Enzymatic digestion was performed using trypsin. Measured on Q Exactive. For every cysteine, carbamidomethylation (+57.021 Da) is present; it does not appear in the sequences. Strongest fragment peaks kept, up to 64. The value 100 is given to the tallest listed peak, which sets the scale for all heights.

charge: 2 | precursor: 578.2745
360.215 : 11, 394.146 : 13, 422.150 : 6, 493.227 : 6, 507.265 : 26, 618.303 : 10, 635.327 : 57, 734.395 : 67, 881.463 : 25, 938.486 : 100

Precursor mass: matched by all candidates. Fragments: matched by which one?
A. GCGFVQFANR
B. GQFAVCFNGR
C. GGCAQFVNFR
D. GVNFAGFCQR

A, i.e. GCGFVQFANR. Matched b and y ions per candidate: 6 for A, 0 for B, 1 for C and 0 for D.

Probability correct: 0.99
Peak assignments:
- 422.150: b(4)
- 507.265: y(4)
- 618.303: y(5)-NH3
- 635.327: y(5)
- 734.395: y(6)
- 881.463: y(7)
- 938.486: y(8)